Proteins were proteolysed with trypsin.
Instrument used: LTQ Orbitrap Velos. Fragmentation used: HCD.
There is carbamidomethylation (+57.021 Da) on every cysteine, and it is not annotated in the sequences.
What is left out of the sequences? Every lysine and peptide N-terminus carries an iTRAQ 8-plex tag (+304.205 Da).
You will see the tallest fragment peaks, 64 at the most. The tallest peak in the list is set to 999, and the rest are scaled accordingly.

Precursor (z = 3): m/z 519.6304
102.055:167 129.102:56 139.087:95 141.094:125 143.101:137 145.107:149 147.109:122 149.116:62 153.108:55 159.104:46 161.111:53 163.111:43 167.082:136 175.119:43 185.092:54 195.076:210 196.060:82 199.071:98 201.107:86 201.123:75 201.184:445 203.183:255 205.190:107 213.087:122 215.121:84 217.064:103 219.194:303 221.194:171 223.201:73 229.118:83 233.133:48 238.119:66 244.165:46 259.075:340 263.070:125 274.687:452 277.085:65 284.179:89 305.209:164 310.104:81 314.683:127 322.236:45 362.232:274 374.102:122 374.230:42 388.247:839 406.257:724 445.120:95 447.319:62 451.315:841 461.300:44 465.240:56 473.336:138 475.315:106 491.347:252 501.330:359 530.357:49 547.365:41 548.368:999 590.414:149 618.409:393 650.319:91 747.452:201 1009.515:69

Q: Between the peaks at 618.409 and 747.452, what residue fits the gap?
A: A residue mass of 129.043, that of glutamate (E), matches the observed gap of 129.043.

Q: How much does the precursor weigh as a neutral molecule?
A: The value is 1555.869 Da, the product of (m/z − 1.00728) and 3.

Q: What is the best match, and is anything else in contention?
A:
1. TLVEM(+15.99)DPK, high, 99%

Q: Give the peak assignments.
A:
mz,ion
548.368,y2+
451.315,y1+
406.257,b1+
274.687,y2++
618.409,b3+
501.330,b2-H2O+
491.347,a2+
747.452,b4+
102.055,Imm-E
305.209,tag ion
590.414,a3+
1009.515,b6+
530.357,y2-H2O+

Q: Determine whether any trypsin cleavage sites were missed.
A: None.

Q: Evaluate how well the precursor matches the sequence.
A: The calculated m/z comes out at 519.6320, for an error of -3.0 ppm.